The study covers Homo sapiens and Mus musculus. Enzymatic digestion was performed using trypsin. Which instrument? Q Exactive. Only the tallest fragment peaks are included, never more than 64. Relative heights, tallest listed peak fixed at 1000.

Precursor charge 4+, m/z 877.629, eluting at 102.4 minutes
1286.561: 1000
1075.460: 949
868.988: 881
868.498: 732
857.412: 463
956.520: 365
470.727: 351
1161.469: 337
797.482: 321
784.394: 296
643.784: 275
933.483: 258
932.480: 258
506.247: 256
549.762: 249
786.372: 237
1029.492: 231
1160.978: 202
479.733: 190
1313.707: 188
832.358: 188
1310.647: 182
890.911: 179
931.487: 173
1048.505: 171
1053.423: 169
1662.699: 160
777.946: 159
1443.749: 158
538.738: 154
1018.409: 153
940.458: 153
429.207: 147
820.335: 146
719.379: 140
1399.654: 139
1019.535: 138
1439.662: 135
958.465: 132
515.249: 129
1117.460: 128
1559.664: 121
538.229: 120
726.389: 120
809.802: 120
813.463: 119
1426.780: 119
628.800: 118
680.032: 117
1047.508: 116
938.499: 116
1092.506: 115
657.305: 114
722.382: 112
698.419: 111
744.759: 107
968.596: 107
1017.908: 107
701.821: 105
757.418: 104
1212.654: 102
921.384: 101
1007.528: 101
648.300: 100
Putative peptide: SSERTPGAATASASGAAEDGACGCLPNPGTFEECHR, 90%
Modified residues: none
Theoretical neutral mass: 3506.4885 Da
Explained intensity: 48%
Cleavages seen: 15 of 35
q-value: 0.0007
Protein: Mitochondrial import receptor subunit TOM40 homolog (TOMM40, O96008)
Taxon: Homo sapiens
Measured neutral mass: 3506.487 Da
Residues whose order the peaks leave open: S1-A8, S12-A13, G15-A16, E18-A21, G23-C24, P26-N27, P28-G29, F31-R36
Labelled peaks: 429.207: b9++, 470.727: b10-H2O++, 479.733: b10++, 506.247: b11-H2O++, 515.249: b11++, 538.229: y9++, 549.762: b12-H2O++, 628.800: b14-H2O++, 643.784: y11++, 657.305: b15-H2O++, 701.821: b16++, 786.372: b8, 820.335: y6, 857.412: b9, 921.384: y7, 940.458: b10-H2O, 958.465: b10, 1017.908: y19++, 1018.409: y19++ iso1, 1029.492: b11, 1053.423: y20++, 1075.460: y9, 1117.460: y22++, 1160.978: y23++, 1286.561: y11, 1399.654: y12, 1559.664: y14, 1662.699: y15